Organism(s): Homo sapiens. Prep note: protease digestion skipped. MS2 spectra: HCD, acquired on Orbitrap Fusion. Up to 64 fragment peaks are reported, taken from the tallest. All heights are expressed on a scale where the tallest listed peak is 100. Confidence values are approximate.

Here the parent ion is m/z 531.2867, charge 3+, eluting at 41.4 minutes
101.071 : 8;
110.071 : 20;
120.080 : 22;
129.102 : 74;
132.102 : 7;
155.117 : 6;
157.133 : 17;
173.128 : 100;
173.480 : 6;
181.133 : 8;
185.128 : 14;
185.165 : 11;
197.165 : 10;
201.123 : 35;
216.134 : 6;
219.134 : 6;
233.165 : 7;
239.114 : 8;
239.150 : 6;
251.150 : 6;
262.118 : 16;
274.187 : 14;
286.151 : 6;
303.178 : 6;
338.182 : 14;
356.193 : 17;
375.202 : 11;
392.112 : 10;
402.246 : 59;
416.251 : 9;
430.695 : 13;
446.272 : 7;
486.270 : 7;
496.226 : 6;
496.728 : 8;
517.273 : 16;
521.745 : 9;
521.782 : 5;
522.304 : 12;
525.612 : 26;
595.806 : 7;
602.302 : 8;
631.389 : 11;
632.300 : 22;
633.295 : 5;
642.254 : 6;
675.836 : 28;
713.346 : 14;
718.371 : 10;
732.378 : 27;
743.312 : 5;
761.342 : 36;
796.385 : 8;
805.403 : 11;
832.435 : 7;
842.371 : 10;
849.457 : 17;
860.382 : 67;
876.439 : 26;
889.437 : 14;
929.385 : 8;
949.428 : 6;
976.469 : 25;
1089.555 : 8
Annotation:
mz,ion
303.178,y2
402.246,y3
517.273,y4
632.300,y5
761.342,y6
889.437,y7
976.469,y8
1089.555,y9
602.302,y10 2+
675.836,y11 2+
732.378,y12 2+
595.806,b10 2+
286.151,y2-NH3
486.270,b4-NH3
525.612,precursor-NH3 3+
375.202,int(LFN)
101.071,immonium Q
120.080,immonium F
Top candidate: KLFNLSKEDDVRQ, 99%
Elemental formula: C69H114N20O23
Calculated mass: 1590.8366 Da
Precursor mass error: +1.1 ppm
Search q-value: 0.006
Precursor neutral mass: 1590.838 Da
Residues whose order the peaks leave open: R12-Q13
Likely interfering peptide: TVM[+15.9949]DEIHTV, charge 2, m/z 530.75; its peaks: b2 201.123, y2 219.134, y3 356.193, y6 713.346, b7 842.371, y7 860.382